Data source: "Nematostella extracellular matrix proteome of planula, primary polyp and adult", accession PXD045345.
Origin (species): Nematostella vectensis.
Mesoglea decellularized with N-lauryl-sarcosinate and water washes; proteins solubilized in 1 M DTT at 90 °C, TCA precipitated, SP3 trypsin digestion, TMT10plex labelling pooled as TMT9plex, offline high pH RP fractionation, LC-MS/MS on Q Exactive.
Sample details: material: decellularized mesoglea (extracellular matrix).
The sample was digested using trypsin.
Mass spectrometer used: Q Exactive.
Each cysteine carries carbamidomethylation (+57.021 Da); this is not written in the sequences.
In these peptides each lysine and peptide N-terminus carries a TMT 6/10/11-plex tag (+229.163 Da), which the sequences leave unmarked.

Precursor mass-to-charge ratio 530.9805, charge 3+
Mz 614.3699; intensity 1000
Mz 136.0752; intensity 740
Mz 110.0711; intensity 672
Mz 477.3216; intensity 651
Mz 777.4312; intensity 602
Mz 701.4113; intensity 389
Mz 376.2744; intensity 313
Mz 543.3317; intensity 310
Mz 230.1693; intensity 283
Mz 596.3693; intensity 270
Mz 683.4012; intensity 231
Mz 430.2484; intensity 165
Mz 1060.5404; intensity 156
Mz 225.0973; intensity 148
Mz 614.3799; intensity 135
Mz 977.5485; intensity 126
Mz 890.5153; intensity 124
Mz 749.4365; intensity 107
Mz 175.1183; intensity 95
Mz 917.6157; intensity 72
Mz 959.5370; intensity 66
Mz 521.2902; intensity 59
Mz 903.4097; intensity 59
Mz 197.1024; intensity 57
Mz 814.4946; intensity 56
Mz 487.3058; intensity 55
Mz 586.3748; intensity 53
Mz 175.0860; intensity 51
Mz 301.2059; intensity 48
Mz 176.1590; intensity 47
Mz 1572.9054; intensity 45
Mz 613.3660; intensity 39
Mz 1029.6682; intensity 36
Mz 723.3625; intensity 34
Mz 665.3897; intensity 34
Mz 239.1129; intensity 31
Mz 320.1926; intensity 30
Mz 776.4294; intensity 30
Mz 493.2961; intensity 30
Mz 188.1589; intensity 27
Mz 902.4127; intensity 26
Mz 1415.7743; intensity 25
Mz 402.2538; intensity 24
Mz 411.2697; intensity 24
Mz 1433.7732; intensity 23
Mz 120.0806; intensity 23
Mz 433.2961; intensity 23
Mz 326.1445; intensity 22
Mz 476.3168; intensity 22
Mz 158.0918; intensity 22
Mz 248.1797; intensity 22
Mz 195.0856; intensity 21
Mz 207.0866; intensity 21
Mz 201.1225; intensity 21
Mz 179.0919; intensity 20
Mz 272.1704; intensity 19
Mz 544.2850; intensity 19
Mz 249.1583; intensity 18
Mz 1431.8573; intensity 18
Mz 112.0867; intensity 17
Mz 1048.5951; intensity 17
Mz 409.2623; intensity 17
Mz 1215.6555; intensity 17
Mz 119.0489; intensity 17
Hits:
1. AELAYISHTK (prob. 99%)
Elemental formula: C67[13C]8H121N15[15N]2O20
Explained intensity: 84%
Bonds covered: 9 of 9
Protein: Uncharacterized protein (NEMVEDRAFT_v1g207979, A7S7H1)
Precursor neutral mass: 1589.920 Da
Fragment ions:
Mz 614.3699; intensity 1000; assignment b4
Mz 136.0752; intensity 740; assignment immonium Y
Mz 110.0711; intensity 672; assignment immonium H
Mz 477.3216; intensity 651; assignment y2
Mz 777.4312; intensity 602; assignment b5
Mz 701.4113; intensity 389; assignment y4
Mz 376.2744; intensity 313; assignment y1
Mz 543.3317; intensity 310; assignment b3
Mz 230.1693; intensity 283; assignment intact tag
Mz 596.3693; intensity 270; assignment y3-H2O
Mz 683.4012; intensity 231; assignment y4-H2O
Mz 430.2484; intensity 165; assignment b2
Mz 1060.5404; intensity 156; assignment unknown
Mz 225.0973; intensity 148; assignment SH internal
Mz 614.3799; intensity 135; assignment y3
Mz 977.5485; intensity 126; assignment b7
Mz 890.5153; intensity 124; assignment b6
Mz 749.4365; intensity 107; assignment a5
Mz 175.1183; intensity 95; assignment unknown
Mz 917.6157; intensity 72; assignment unknown
Mz 959.5370; intensity 66; assignment b7-H2O
Mz 521.2902; intensity 59; assignment unknown
Mz 903.4097; intensity 59; assignment unknown
Mz 197.1024; intensity 57; assignment SH-CO internal
Mz 814.4946; intensity 56; assignment y5
Mz 487.3058; intensity 55; assignment unknown
Mz 586.3748; intensity 53; assignment a4
Mz 175.0860; intensity 51; assignment unknown
Mz 301.2059; intensity 48; assignment b1
Mz 176.1590; intensity 47; assignment unknown
Mz 1572.9054; intensity 45; assignment unknown
Mz 613.3660; intensity 39; assignment unknown
Mz 1029.6682; intensity 36; assignment unknown
Mz 723.3625; intensity 34; assignment unknown
Mz 665.3897; intensity 34; assignment unknown
Mz 239.1129; intensity 31; assignment HT internal
Mz 320.1926; intensity 30; assignment unknown
Mz 776.4294; intensity 30; assignment unknown
Mz 493.2961; intensity 30; assignment unknown
Mz 188.1589; intensity 27; assignment unknown
Mz 902.4127; intensity 26; assignment unknown
Mz 1415.7743; intensity 25; assignment unknown
Mz 402.2538; intensity 24; assignment a2
Mz 411.2697; intensity 24; assignment unknown
Mz 1433.7732; intensity 23; assignment unknown
Mz 120.0806; intensity 23; assignment unknown
Mz 433.2961; intensity 23; assignment unknown
Mz 326.1445; intensity 22; assignment SHT internal
Mz 476.3168; intensity 22; assignment unknown
Mz 158.0918; intensity 22; assignment unknown
Mz 248.1797; intensity 22; assignment unknown
Mz 195.0856; intensity 21; assignment unknown
Mz 207.0866; intensity 21; assignment SH-H2O internal
Mz 201.1225; intensity 21; assignment IS internal
Mz 179.0919; intensity 20; assignment unknown
Mz 272.1704; intensity 19; assignment unknown
Mz 544.2850; intensity 19; assignment unknown
Mz 249.1583; intensity 18; assignment unknown
Mz 1431.8573; intensity 18; assignment unknown
Mz 112.0867; intensity 17; assignment unknown
Mz 1048.5951; intensity 17; assignment y7
Mz 409.2623; intensity 17; assignment unknown
Mz 1215.6555; intensity 17; assignment b9
Mz 119.0489; intensity 17; assignment unknown